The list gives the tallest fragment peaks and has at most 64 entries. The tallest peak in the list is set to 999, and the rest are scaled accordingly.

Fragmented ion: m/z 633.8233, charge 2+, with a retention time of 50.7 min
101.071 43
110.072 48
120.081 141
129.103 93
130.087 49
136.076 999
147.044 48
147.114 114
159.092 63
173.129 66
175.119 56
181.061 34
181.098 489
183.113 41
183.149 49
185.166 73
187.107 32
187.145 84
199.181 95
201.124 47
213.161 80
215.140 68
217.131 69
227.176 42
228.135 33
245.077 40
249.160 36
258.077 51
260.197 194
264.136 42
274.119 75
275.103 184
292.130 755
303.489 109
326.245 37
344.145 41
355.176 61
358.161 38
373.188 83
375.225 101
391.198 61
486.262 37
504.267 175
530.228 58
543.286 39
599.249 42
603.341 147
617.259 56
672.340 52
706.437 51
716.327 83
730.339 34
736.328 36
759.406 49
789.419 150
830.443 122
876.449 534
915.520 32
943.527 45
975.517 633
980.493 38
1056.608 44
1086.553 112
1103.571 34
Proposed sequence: YQVSWVEDIK
Estimated confidence: confident, 99%
Modifications: none; Mass error: +2.2 ppm; Matched intensity: 66%; Backbone bonds with an ion: 9 of 9; Protein: Translocon-associated protein subunit delta (Tapdelta, Q7KLX3)
Marked peaks: Y immonium (136.076), b2 (292.130), y8 (975.517), y7 (876.449), y2 (260.197), b2-NH3 (275.103), y4 (504.267), y6 (789.419), y5 (603.341), y1 (147.114), y9-NH3 (1086.553), y3 (375.225), y1-H2O (129.103), b3-H2O (373.188), b2-H2O (274.119), W immonium (159.092), b3 (391.198), internal-WVED (530.228), y1-NH3 (130.087), Q immonium (101.071), a2 (264.136), internal-VED (344.145), internal-ED (245.077), y9-H2O 2+ (543.286), internal-EDI (358.161), y4-H2O (486.262), y9 (1103.571), internal-QV (228.135), internal-VS (187.107)

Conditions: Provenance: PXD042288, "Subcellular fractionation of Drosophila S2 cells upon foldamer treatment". In terms of species, the sample is from Drosophila melanogaster. Experimental condition: material: cultured cells; medium: Schneider's Drosophila medium; time: 48 h. Protein cleavage by trypsin. Fragment spectra were generated by HCD and measured on Q Exactive HF.